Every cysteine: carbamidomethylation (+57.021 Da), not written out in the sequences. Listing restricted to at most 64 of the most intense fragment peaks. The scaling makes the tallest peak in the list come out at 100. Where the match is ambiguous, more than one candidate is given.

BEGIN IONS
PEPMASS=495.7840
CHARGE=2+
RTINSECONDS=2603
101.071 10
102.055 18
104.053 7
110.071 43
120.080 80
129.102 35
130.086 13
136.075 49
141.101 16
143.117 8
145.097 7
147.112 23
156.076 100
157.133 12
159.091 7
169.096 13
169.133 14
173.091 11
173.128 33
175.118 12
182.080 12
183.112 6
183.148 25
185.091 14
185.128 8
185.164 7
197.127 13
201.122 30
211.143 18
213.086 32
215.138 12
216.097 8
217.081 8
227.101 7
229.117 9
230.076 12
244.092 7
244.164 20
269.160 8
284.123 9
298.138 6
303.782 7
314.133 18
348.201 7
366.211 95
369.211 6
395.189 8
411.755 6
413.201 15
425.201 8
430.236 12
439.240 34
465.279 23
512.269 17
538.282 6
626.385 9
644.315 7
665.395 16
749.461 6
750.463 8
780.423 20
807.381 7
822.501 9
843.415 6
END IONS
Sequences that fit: {"LPDTVVPLH": "very high"}
Modified residues: none
Chemical formula: C46H75N11O13
Calculated mass: 989.5546 Da
Mass error: -1.1 ppm
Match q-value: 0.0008
Termini: one end was not made by the enzyme
Fragment ions: 156.076 is y1 | 269.160 is y2 | 366.211 is y3 | 465.279 is y4 | 665.395 is y6 | 780.423 is y7 | 439.240 is y8 2+ | 211.143 is b2 | 348.201 is y3-H2O | 430.236 is y8-H2O 2+ | 183.148 is a2 | 314.133 is int(PDT) | 413.201 is int(PDTV) | 512.269 is int(PDTVV) | 110.071 is immonium H

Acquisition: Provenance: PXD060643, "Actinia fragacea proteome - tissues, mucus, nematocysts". This one is from Actinia fragacea. Experimental condition: extract: SDT buffer protein extract, trypsin digest. For digestion, trypsin was used. Acquisition details: instrument Q Exactive HF, fragmentation HCD.